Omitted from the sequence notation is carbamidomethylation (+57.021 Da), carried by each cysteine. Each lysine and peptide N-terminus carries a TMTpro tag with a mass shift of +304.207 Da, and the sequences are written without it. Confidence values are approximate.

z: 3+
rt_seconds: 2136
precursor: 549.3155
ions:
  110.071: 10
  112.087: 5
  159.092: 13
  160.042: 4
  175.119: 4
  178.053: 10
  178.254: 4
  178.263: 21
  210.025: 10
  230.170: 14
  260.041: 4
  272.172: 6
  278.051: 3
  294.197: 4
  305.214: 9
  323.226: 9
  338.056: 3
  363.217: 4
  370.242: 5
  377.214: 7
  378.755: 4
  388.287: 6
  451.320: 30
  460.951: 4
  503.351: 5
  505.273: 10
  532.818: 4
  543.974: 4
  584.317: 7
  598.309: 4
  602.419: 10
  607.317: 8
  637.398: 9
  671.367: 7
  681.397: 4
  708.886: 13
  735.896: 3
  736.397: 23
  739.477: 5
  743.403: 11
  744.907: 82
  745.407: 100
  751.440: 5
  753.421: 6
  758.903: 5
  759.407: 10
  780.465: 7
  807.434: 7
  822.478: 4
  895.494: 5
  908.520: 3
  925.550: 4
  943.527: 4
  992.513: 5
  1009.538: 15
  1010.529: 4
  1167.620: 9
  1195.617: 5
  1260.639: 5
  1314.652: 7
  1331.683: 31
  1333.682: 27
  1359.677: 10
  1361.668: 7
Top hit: RYEAANWK - confident, 98%
PTMs: only the fixed ones | Formula: C63[13C]14H118N16[15N]4O19 | Calculated mass: 1644.9233 Da | Mass error: +0.8 ppm | Bonds covered: 5 of 7 | Protein: Proteasome subunit alpha type-6 (Psma6, Q9QUM9) | Protein positions: 95-102 | Neutral mass: 1644.925 Da
Peak annotations:
- immonium R-NH3, 112.087
- immonium W, 159.092
- tag ion, 305.214
- b3++, 377.214
- y1+, 451.320
- b6++, 505.273
- b7++, 598.309
- y2+, 637.398
- b3-NH3+, 736.397
- y3+, 751.440
- b3+, 753.421
- b4-NH3+, 807.434
- y4+, 822.478
- b5+, 895.494
- b6-NH3+, 992.513
- b6+, 1009.538
- y7-H2O+, 1167.620
- b7+, 1195.617

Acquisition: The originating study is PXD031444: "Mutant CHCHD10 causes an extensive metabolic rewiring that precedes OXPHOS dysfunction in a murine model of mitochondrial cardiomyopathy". Organism(s): Mus musculus. Conditions of this sample: material: heart. The peptides come from proteins digested with trypsin. Mass spectrometer: Orbitrap Fusion Lumos. Fragmentation method: HCD.